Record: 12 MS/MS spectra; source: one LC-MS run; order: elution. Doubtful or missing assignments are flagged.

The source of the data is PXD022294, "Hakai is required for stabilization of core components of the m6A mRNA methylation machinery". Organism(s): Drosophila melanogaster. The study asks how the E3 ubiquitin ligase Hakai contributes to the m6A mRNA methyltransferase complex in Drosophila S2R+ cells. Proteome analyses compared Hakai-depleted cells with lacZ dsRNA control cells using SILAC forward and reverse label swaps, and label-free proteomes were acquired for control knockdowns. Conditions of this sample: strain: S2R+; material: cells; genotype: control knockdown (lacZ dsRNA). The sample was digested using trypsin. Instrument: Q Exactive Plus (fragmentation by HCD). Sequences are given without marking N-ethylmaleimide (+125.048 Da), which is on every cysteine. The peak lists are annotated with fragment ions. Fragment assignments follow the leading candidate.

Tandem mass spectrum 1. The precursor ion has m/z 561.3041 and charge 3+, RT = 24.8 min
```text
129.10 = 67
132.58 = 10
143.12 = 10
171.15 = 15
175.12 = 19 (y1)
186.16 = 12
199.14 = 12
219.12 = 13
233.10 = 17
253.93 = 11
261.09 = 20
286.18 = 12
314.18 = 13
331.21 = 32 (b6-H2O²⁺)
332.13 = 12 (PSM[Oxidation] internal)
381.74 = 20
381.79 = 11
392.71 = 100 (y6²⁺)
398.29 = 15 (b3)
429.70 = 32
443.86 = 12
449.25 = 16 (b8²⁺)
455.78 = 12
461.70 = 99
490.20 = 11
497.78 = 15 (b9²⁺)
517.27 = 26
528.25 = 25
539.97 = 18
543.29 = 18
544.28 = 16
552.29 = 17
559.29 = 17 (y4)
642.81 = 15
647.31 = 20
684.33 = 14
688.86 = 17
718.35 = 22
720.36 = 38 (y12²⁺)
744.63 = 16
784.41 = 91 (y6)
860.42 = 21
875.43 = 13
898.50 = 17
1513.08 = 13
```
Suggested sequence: LKRPPSM[Oxidation]APQQQQR at M+1
Match confidence: 85%
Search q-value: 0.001; Observed mass: 1680.890 Da (M+1 peak); Order not fixed by the main ion series: L1-K2, P4-A8

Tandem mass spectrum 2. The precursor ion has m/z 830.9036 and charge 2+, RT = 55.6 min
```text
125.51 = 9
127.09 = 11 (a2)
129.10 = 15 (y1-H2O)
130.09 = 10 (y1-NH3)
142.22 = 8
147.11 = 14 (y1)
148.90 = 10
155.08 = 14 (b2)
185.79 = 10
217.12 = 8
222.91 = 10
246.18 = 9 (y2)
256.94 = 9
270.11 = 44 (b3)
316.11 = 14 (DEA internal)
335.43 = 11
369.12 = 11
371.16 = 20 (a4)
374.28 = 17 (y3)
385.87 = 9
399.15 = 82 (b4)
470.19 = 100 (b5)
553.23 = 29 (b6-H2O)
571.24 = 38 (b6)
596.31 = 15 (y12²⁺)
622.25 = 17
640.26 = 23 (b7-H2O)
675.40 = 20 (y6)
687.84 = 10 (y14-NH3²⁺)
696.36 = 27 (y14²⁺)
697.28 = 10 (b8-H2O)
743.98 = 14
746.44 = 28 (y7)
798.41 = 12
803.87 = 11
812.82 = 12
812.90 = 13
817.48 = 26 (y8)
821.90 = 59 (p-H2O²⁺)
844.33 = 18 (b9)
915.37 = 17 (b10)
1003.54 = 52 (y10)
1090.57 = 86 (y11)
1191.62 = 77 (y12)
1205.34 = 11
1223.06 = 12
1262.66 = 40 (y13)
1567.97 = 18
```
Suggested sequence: [Delta:H(2)C(2)]-AGDEATSGEAASVDKVK
Match confidence: 90%
Precursor error: -1.5 ppm; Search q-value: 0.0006; Source protein: Centrosome-associated zinc finger protein Cp190 (Cp190, Q24478); Taxon: Drosophila melanogaster; Observed mass: 1659.793 Da; Order not fixed by the main ion series: A1-G2, G8-E9, S12-D14

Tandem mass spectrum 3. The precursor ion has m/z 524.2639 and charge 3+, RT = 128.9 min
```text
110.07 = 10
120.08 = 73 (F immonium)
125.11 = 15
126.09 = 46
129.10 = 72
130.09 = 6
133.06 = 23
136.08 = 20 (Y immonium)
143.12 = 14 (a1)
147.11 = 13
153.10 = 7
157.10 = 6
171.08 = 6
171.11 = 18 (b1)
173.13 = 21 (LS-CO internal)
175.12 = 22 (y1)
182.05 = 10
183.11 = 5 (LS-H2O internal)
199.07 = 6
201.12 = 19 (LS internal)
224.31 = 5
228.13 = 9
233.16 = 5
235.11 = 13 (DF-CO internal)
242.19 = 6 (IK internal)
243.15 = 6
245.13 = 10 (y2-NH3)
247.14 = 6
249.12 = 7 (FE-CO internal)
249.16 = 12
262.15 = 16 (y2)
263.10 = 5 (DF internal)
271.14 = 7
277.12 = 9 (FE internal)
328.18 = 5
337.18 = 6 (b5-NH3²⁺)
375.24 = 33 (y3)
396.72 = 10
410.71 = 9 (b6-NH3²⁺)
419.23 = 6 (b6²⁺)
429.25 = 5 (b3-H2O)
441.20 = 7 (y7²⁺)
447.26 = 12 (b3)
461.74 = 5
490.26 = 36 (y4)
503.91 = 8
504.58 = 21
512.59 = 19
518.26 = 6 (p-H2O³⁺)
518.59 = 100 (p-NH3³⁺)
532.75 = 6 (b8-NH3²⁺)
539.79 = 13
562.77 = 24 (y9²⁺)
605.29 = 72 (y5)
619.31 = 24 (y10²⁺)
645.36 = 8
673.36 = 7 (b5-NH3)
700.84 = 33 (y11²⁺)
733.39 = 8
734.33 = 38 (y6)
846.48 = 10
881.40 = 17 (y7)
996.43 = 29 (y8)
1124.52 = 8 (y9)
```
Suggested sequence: [Acetyl]-KYIKDFEDDLSR
Match confidence: 90%
Precursor error: +1.5 ppm; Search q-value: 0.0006; Source protein: Eukaryotic translation initiation factor 3 subunit C (eIF3c, A1ZAX1); Taxon: Drosophila melanogaster; Observed mass: 1569.770 Da; Order not fixed by the main ion series: none

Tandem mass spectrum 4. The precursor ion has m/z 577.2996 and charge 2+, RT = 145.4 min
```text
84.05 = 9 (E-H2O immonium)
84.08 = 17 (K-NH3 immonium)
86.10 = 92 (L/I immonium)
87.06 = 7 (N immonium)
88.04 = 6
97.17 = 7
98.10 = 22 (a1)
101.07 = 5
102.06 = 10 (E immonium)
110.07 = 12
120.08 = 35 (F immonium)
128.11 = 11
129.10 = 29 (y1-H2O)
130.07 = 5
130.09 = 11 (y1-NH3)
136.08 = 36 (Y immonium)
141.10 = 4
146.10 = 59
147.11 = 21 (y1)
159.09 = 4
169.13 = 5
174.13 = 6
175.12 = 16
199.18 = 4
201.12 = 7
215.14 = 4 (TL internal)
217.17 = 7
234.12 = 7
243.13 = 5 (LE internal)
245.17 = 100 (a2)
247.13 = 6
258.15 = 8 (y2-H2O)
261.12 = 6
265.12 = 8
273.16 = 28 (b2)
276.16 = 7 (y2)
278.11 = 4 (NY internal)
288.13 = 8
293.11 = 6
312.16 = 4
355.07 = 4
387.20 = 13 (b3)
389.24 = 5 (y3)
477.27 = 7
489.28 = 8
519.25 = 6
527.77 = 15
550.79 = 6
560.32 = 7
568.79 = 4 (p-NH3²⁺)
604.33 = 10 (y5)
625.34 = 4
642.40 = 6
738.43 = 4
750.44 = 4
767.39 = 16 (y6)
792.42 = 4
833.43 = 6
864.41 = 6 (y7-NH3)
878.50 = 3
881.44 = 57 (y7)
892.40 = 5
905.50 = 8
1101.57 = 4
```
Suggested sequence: [Delta:H(2)C(2)]-VFNYNTLEK
Match confidence: 65%
Observed mass: 1152.585 Da

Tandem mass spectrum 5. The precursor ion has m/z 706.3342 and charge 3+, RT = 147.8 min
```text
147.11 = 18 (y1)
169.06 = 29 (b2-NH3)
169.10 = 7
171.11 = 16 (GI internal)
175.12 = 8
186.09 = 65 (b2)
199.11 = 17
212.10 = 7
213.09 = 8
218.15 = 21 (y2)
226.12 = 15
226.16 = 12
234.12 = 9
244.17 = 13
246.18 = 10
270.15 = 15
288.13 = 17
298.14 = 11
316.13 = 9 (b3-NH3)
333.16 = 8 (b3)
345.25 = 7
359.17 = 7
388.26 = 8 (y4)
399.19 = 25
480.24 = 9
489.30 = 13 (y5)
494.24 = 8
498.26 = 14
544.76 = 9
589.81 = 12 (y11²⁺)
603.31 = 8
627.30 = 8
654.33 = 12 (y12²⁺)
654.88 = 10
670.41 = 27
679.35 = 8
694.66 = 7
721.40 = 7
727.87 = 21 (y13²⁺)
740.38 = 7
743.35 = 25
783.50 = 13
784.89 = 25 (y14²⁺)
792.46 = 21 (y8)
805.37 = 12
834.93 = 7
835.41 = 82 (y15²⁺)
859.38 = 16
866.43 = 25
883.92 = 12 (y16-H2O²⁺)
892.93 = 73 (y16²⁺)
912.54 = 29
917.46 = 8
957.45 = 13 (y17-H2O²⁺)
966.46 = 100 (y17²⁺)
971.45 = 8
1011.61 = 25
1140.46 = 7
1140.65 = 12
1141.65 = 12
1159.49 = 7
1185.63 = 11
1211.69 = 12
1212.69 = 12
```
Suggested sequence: ANFDTNFEDRN[Deamidated]GFVTGIAK
Match confidence: 98%
Precursor error: -2.5 ppm; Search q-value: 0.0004; Observed mass: 2115.981 Da; Order not fixed by the main ion series: A1-N2, D9-N11, G12-V14, G16-I17

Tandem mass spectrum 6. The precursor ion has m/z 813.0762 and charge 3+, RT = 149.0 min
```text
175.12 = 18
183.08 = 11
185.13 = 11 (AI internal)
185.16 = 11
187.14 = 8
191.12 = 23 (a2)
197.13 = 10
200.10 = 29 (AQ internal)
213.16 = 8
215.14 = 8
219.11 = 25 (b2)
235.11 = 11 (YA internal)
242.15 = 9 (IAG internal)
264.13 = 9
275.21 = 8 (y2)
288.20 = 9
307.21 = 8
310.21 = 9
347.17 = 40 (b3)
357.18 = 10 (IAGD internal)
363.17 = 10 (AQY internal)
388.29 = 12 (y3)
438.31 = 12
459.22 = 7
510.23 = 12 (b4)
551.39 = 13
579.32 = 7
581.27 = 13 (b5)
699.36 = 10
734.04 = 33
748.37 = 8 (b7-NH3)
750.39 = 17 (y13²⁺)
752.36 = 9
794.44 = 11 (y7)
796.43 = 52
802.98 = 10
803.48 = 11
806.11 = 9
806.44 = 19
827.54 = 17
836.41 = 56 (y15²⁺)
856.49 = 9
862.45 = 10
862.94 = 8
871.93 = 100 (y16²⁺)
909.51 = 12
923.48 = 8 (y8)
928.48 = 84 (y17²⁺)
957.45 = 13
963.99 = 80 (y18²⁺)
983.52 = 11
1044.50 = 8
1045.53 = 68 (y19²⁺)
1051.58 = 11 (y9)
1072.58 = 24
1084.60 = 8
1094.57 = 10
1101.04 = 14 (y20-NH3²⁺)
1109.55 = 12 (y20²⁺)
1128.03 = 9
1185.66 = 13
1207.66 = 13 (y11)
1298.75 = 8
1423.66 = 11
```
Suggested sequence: FAQYAIAGDYEGVKEFGSDLKK at M+1
Match confidence: 99%
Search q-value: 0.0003; Source protein: Protein stoned-B (stnB, Q24212); Taxon: Drosophila melanogaster; Observed mass: 2436.207 Da (M+1 peak); Order not fixed by the main ion series: F1-A2, G8-D9, Y10-E11, G12-V13, F16-D19

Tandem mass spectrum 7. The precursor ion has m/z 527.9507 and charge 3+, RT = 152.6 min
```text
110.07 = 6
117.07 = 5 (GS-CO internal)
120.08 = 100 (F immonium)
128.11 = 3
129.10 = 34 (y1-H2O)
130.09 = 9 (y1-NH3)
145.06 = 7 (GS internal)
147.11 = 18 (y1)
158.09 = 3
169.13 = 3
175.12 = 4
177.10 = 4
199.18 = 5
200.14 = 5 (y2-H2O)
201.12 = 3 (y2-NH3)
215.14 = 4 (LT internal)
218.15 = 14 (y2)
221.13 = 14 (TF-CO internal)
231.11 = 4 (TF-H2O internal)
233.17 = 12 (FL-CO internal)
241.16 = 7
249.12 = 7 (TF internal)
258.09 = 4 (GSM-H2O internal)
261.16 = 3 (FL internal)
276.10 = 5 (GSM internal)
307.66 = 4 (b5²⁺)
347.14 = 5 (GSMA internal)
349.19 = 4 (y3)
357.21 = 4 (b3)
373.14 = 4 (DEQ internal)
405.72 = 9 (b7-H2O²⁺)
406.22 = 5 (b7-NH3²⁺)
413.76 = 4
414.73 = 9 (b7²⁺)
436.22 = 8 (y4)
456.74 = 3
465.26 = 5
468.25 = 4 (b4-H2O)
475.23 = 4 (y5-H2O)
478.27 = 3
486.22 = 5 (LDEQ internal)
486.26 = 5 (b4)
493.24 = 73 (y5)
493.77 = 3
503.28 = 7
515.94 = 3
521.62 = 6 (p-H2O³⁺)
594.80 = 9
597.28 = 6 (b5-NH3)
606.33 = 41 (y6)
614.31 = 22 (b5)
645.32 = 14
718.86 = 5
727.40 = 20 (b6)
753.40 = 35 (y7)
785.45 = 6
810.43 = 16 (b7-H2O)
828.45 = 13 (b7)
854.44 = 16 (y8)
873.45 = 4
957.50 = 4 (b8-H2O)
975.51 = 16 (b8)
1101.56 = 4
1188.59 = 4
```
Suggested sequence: KLDEQLTFLGSMAK at M+1
Match confidence: 99%
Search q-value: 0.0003; Observed mass: 1580.830 Da (M+1 peak); Order not fixed by the main ion series: K1-D3

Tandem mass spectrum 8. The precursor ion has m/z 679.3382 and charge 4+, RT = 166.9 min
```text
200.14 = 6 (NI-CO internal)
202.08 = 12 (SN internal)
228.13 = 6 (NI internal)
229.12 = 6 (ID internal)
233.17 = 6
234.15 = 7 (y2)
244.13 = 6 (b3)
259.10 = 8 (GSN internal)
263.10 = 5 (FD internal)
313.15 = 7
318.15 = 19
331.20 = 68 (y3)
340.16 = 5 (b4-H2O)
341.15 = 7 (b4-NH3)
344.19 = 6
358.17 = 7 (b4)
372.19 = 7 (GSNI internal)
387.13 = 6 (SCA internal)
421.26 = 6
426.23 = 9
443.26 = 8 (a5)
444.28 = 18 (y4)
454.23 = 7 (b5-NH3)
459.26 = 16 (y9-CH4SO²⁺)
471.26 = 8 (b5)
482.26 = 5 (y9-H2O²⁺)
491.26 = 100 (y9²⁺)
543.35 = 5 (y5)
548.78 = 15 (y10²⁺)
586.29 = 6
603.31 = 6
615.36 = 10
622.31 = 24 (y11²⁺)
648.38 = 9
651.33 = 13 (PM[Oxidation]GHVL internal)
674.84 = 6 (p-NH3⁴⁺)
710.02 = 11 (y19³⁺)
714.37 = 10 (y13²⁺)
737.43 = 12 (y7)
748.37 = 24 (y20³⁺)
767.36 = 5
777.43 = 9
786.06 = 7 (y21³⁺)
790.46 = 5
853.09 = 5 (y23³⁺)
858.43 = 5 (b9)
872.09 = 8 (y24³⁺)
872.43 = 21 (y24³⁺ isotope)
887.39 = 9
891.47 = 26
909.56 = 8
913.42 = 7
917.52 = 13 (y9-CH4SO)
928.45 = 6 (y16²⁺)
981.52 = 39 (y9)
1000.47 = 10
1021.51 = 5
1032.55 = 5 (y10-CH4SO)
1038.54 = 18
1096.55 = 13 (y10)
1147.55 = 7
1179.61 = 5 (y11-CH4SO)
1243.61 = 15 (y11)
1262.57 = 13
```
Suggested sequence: VGSNIDSGKLSCAIFDPM[Oxidation]GHVLPSK at M+1
Match confidence: 98%
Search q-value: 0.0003; Source protein: Filamin-A (cher, Q9VEN1); Taxon: Drosophila melanogaster; Observed mass: 2713.324 Da (M+1 peak); Order not fixed by the main ion series: S7-K9, L10-C12, A13-I14, P17-M18, G19-H20, S24-K25

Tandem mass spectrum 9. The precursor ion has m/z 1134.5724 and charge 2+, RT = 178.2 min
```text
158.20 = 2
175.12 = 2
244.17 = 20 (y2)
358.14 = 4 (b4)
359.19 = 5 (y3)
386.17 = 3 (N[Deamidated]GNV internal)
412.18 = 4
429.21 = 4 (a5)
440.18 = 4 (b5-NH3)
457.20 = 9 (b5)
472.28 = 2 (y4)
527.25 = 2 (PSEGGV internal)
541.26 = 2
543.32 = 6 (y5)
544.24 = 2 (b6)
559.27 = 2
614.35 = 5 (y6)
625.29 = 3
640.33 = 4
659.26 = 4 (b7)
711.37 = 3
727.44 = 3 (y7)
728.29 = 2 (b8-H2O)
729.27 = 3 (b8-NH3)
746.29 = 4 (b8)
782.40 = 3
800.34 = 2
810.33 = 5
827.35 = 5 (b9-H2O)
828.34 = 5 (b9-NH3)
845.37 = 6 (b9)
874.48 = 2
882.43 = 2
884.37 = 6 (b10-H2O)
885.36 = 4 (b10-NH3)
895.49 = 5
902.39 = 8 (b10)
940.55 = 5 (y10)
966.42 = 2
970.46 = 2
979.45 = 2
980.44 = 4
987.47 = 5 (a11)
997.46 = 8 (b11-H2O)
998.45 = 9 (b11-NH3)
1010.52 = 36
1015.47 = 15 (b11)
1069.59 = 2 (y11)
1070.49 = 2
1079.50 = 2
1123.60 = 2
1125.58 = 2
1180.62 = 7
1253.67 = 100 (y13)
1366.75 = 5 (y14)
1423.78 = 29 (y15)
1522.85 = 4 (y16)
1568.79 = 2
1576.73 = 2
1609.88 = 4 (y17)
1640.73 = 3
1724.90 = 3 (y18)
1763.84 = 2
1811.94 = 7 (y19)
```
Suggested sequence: AN[Deamidated]GNVSDSVGIPSEGGVIAAIDPK
Match confidence: 90%
Other candidates: ANGN[Deamidated]VSDSVGIPSEGGVIAAIDPK 5%
Same sequence; the site is what is uncertain.
Precursor error: +0.9 ppm; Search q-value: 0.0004; Source protein: DNA damage-binding protein 1 (pic, Q9XYZ5); Taxon: Drosophila melanogaster; Observed mass: 2267.130 Da; Order not fixed by the main ion series: A1-N4, P12-S13, G15-V17, P23-K24

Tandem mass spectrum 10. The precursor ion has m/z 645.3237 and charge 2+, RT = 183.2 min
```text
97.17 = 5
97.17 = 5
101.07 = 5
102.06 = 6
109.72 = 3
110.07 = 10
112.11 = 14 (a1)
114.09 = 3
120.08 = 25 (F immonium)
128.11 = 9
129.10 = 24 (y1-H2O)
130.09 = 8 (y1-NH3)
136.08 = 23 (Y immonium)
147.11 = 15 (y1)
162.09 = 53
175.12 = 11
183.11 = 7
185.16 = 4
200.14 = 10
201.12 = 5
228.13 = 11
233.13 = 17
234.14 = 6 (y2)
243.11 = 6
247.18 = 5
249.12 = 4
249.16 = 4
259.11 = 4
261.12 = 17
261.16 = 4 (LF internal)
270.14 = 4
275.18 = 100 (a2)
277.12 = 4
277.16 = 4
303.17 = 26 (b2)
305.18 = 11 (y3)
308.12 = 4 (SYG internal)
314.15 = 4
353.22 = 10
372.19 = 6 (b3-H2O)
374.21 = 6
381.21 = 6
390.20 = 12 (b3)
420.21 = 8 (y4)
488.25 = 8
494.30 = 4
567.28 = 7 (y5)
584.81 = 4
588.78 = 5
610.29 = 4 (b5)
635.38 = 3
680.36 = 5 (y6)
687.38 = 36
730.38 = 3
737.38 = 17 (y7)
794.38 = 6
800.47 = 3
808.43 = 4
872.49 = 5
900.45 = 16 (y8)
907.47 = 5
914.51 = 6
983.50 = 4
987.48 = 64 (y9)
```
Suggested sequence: [Delta:H(2)C(2)]-IYSYGLFDASK
Match confidence: 75%
Observed mass: 1288.633 Da

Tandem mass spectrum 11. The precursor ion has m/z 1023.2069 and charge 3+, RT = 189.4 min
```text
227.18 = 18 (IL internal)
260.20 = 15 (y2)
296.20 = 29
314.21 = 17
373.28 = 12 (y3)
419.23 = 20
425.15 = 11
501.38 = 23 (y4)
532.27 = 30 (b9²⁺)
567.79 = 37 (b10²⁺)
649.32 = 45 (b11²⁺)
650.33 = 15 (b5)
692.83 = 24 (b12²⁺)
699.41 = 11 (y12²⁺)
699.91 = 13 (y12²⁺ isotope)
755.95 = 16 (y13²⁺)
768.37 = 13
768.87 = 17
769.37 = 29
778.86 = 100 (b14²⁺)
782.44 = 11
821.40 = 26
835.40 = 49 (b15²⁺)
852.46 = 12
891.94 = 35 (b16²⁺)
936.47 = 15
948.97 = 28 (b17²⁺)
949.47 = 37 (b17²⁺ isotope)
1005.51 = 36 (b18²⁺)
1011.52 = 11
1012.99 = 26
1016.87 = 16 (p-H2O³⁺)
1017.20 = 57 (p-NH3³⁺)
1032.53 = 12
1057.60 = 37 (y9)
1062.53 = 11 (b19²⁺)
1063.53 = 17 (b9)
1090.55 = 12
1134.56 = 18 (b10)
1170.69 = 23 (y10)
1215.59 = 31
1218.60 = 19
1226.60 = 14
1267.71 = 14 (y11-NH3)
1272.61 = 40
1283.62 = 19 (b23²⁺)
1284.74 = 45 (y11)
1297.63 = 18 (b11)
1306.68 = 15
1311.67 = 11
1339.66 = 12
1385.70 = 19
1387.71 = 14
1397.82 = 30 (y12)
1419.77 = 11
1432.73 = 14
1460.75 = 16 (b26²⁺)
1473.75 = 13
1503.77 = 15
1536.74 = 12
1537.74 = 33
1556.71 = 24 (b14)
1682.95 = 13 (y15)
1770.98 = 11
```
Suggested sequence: HRDLQGELNAYSGDILNLNQQADKLIK at M+1
Match confidence: 99%
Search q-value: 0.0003; Source protein: Karst, isoform E (kst, A8JNJ6); Taxon: Drosophila melanogaster; Observed mass: 3066.599 Da (M+1 peak); Order not fixed by the main ion series: H1-Q5, G6-N9, G13-D14, Q20-D23

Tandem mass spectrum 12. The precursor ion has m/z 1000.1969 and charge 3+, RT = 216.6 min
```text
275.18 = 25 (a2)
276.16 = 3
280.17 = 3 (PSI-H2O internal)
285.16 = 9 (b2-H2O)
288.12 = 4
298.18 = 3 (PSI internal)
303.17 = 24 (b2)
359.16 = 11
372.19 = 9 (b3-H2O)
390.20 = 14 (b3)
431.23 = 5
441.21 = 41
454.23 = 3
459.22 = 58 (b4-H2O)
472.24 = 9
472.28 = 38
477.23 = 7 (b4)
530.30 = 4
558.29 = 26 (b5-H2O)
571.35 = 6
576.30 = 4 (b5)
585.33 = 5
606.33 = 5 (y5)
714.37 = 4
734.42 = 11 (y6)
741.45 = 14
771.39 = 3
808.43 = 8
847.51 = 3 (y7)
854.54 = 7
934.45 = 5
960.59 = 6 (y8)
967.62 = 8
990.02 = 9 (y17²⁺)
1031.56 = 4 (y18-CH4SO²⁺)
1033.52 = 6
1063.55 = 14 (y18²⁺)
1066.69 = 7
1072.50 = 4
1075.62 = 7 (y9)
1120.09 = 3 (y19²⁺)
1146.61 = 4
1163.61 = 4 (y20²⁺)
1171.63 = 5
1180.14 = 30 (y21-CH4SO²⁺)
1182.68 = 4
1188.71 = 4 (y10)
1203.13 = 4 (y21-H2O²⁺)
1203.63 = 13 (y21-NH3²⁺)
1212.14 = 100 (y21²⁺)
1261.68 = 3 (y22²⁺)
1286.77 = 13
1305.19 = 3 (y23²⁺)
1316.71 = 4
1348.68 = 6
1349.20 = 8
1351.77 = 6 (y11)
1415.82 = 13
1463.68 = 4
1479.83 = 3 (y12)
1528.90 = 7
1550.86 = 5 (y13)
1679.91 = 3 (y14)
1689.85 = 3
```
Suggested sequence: [Acetyl]-IFSSVPSIFGNQEAQYIDLIKQM[Oxidation]LAK
Match confidence: 85%
Precursor error: +5.6 ppm; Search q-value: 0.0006; Source protein: FI07923p (Karybeta3, Q9VN44); Taxon: Drosophila melanogaster; Observed mass: 2997.569 Da; Order not fixed by the main ion series: I1-F2, G10-Q12, Q22-K26